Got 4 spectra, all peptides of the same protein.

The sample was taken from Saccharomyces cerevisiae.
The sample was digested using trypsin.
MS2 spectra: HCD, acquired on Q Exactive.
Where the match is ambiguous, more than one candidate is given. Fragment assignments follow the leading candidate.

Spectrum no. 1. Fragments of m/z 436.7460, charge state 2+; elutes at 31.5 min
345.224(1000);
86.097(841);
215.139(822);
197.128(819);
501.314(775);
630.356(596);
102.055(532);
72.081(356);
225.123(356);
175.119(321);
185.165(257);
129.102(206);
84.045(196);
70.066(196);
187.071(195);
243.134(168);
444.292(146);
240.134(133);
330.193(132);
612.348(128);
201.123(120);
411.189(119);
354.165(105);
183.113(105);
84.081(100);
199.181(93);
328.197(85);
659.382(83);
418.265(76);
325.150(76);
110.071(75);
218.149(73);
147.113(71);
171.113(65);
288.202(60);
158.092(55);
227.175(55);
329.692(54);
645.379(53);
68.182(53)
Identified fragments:
| m/z | ion |
|---|---|
| 175.119 | y1 +R |
| 288.202 | y2 +I |
| 345.224 | y3 +G |
| 444.292 | y4 +V |
| 501.314 | y5 +G |
| 630.356 | y6 +E |
| 243.134 | b2 +EL |
| 158.092 | y1-NH3 |
| 328.197 | y3-NH3 |
| 612.348 | y6-H2O |
| 225.123 | b2-H2O |
| 354.165 | b3-H2O |
| 411.189 | b4-H2O |
| 102.055 | a1 |
| 215.139 | a2 |
| 171.113 | internal-GI |
| 187.071 | internal-EG |
| 72.081 | immonium V |
| 84.045 | immonium E-H2O |
| 86.097 | immonium L/I |
Candidate: ELEGVGIR
Probability: 99%

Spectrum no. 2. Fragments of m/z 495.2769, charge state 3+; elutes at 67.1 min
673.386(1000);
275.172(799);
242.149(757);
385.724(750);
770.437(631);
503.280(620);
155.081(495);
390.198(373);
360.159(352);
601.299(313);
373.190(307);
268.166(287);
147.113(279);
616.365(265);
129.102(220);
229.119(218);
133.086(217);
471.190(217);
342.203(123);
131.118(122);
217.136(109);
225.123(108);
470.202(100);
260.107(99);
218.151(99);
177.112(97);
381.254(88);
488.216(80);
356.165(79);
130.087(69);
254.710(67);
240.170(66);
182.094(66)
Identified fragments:
| m/z | ion |
|---|---|
| 147.113 | y1 +K |
| 218.151 | y2 +A |
| 275.172 | y3 +G |
| 390.198 | y4 +D |
| 503.280 | y5 +I |
| 616.365 | y6 +I |
| 673.386 | y7 +G |
| 770.437 | y8 +P |
| 385.724 | y8 2+ |
| 242.149 | b2 +IQ |
| 373.190 | b3 +M |
| 601.299 | b5 +LD |
| 129.102 | y1-H2O |
| 130.087 | y1-NH3 |
| 225.123 | b2-NH3 |
| 356.165 | b3-NH3 |
| 155.081 | internal-PG |
| 229.119 | internal-LD |
| 260.107 | internal-QM |
| 268.166 | internal-LPG |
| 342.203 | internal-LDL |
| 360.159 | internal-MLD |
| 488.216 | internal-QMLD |
Candidate: IQMLDLPGIIDGAK
Probability: 99%

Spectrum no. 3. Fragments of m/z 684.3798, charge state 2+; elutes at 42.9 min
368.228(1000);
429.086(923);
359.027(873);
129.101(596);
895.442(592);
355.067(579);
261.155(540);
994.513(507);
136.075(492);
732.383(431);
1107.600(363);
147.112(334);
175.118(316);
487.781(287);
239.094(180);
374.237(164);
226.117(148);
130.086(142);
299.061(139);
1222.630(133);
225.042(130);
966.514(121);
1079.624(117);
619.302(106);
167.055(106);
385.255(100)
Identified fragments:
| m/z | ion |
|---|---|
| 147.112 | y1 +K |
| 261.155 | y2 +N |
| 374.237 | y3 +L |
| 619.302 | b5 |
| 732.383 | b6 +I |
| 895.442 | b7 +Y |
| 994.513 | b8 +V |
| 1107.600 | b9 +L |
| 129.101 | y1-H2O |
| 130.086 | y1-NH3 |
| 966.514 | a8 |
| 136.075 | immonium Y |
Candidate: RYMPAIYVLNK
Probability: 99%

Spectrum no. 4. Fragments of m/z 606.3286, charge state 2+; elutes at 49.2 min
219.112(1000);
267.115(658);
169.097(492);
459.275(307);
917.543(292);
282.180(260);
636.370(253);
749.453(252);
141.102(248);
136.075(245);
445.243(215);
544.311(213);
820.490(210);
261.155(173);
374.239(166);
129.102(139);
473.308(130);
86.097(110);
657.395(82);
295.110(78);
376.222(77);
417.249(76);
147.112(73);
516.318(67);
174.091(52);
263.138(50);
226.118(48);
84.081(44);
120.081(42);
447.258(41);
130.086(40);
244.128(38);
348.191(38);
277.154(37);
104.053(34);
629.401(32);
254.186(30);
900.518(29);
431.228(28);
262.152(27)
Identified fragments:
| m/z | ion |
|---|---|
| 147.112 | y1 +K |
| 261.155 | y2 +N |
| 374.239 | y3 +L |
| 473.308 | y4 +V |
| 636.370 | y5 +Y |
| 749.453 | y6 +I |
| 820.490 | y7 +A |
| 917.543 | y8 +P |
| 459.275 | y8 2+ |
| 295.110 | b2 +YM |
| 129.102 | y1-H2O |
| 130.086 | y1-NH3 |
| 244.128 | y2-NH3 |
| 900.518 | y8-NH3 |
| 267.115 | a2 |
| 141.102 | internal-PA-CO |
| 169.097 | internal-PA |
| 263.138 | internal-YV |
| 277.154 | internal-IY |
| 282.180 | internal-PAI |
| 348.191 | internal-AIY |
| 376.222 | internal-IYV |
| 445.243 | internal-PAIY |
| 447.258 | internal-AIYV |
| 544.311 | internal-PAIYV |
| 657.395 | internal-PAIYVL |
| 84.081 | immonium K-NH3 |
| 86.097 | immonium L/I |
| 104.053 | immonium M |
| 136.075 | immonium Y |
Candidate: YMPAIYVLNK
Probability: 99%

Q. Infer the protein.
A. Ribosome-interacting GTPase 1 (RBG1, P39729).

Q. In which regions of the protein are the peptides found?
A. IQMLDLPGIIDGAK (114-127), ELEGVGIR (165-172), RYMPAIYVLNK (241-251), YMPAIYVLNK (242-251).

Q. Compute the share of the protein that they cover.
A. Sequence coverage is 9% (33 of 369 residues).